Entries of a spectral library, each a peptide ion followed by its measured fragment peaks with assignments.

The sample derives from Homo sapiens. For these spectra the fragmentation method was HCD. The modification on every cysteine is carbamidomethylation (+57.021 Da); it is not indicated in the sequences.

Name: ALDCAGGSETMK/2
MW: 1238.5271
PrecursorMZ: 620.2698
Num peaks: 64
110.071 10
129.102 8 y(1)-H2O
130.086 6 y(1)-NH3
133.043 10 imm(C(cam))
133.061 21
141.066 2
147.113 12 y(1)
157.133 100 a(2)
159.076 3
185.055 6
185.128 45 b(2)
201.123 2 int. LD-CO
204.080 6 int. CA-CO
223.155 10
229.118 8 int. LD
232.075 6 int. CA
234.145 2
238.082 2
244.165 3
248.070 7 int. DC-CO
251.150 17
256.093 17
259.038 4
276.065 16 int. DC
278.153 10 y(2)
300.155 21 b(3)
303.110 2
317.182 8
327.129 4
346.223 13
347.102 9 int. DCA
364.234 5
369.177 4
379.201 16 y(3)
389.149 4 int. LDC
414.161 3
417.144 2
418.138 4
432.179 4
460.186 3 b(4)
461.691 2 y(9)-H2O 2+
470.697 7 y(9) 2+
485.199 2
487.213 2
503.215 3
508.242 5 y(4)
545.203 3
595.276 7 y(5)
652.296 15 y(6)
691.307 4 y(7)-H2O
709.318 87 y(7)
760.255 3
762.347 3 y(8)-H2O
780.355 62 y(8)
874.426 9
875.428 12
911.414 3
922.375 2 y(9)-H2O
923.360 3 y(9)-NH3
940.385 30 y(9)
987.511 3
988.513 5
1037.400 5 y(10)-H2O
1055.412 59 y(10)
Assignment confidence: 0.99

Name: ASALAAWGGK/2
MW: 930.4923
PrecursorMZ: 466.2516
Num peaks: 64
102.055 19
110.071 4
113.071 12
120.081 31
129.102 15 y(1)-H2O
130.065 3
130.086 5 y(1)-NH3
131.081 47 a(2)
132.102 7
141.066 22 b(2)-H2O
147.112 12 y(1)
157.133 39 int. AL-CO
159.076 39 b(2)
159.091 28 imm(W)
167.081 16
167.092 6
175.119 6
177.102 9
185.128 22 int. AL
186.123 5 y(2)-H2O
187.071 23
187.086 3
197.128 9
204.134 24 y(2)
205.097 34
212.103 72 b(3)-H2O
230.113 16 b(3)
230.129 3 int. AW-CO
243.134 28
244.108 3 int. WG
254.150 3 int. SAL-H2O
256.165 19 int. ALA
258.123 7 int. AW
261.155 79 y(3)
272.160 7 int. SAL
283.139 5
288.202 14
299.158 5
299.208 3
300.155 5
301.129 4 int. WGG
306.144 3
315.145 4 int. AWG
315.202 5 a(4)
325.186 4 b(4)-H2O
327.202 7 int. ALAA
329.160 5 int. AAW
334.139 8
335.143 9
343.197 5 b(4)
355.700 4
386.182 7 int. AAWG
429.224 3 y(4)-H2O
430.208 5 y(4)-NH3
447.234 80 y(4)
518.271 56 y(5)
554.771 5
589.308 100 y(6)
597.311 3
658.350 4
686.346 4
702.393 44 y(7)
773.429 25 y(8)
860.462 8 y(9)
Assignment confidence: 0.99

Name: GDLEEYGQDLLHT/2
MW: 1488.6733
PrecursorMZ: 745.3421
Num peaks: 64
102.055 8 y(1)-H2O
110.071 47 imm(H)
127.050 7
136.075 26 imm(Y)
173.055 12 b(2)
201.123 11 int. DL-CO
215.138 21 int. LE-CO
229.118 9 int. DL
231.097 8 int. EE-CO
239.113 49 y(2)-H2O
240.134 17
241.081 11 int. EE-H2O
243.133 47 int. LE
251.150 15 int. LH
257.076 6
257.124 100 y(2)
258.144 13 a(3)
259.092 18 int. EE
268.128 6 b(3)-H2O
284.087 13
286.139 52 b(3)
291.097 6
301.113 16 int. GQD
302.097 20
336.118 9
342.201 5 int. DLL
349.150 9 int. YGQ
352.197 14 y(3)-H2O
357.176 6 int. QDL
369.176 13
370.207 25 y(3)
372.175 13 int. LEE
387.187 12 a(4)
397.170 10 b(4)-H2O
413.130 8
414.197 12 int. GQDL
415.181 14 b(4)
447.150 7
464.176 12 int. YGQD
467.225 6
483.291 15 y(4)
527.281 6
544.222 6 b(5)
549.266 7
575.208 11
577.259 7
598.317 20 y(5)
636.346 8
664.340 14
704.252 6
709.352 6 y(6)-NH3
726.378 8 y(6)
765.388 12 y(7)-H2O
783.399 52 y(7)
799.406 7
809.452 7
827.403 15
928.451 16 y(8)-H2O
946.460 44 y(8)
956.445 8
1057.493 18 y(9)-H2O
1075.503 27 y(9)
1186.535 8 y(10)-H2O
1204.545 10 y(10)
Assignment confidence: 0.99